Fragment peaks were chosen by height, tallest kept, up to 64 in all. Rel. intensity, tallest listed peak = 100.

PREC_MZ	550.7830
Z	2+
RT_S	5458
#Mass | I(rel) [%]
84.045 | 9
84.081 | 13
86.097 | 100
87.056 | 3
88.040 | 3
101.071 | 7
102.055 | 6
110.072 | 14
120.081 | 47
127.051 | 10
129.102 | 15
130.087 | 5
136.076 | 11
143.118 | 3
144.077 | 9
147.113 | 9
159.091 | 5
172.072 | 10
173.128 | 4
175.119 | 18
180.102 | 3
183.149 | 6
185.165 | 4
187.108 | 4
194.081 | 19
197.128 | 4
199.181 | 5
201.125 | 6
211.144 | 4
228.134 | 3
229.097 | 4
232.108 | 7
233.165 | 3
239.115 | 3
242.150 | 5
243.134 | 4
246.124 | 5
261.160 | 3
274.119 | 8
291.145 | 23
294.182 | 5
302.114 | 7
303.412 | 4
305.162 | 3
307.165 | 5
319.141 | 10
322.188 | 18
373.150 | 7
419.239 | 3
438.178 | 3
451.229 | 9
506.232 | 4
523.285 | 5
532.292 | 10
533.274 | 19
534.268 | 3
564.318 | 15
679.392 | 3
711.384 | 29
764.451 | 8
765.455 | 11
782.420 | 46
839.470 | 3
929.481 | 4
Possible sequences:
1. (cam)-NFAFLEFR 80%
Measured neutral mass: 1099.551 Da
Interpreted peaks: imm. E-H2O = 84.045; imm. L/I = 86.097; imm. N = 87.056; imm. E = 102.055; imm. F = 120.081; a1 = 144.077; b1 = 172.072; y1 = 175.119; int(FL-CO) = 233.165; int(LE) = 243.134; int(FL) = 261.160; a2 = 291.145; b2-NH3 = 302.114; y2-NH3 = 305.162; b2 = 319.141; y2 = 322.188; b3-NH3 = 373.150; y3 = 451.229; y4 = 564.318; y5 = 711.384; y6 = 782.420; y7 = 929.481

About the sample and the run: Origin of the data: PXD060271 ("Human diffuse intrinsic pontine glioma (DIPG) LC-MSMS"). Organism of origin: Homo sapiens. The peptides come from proteins digested with trypsin. The measurements used Q Exactive HF as the mass spectrometer and HCD for fragmentation.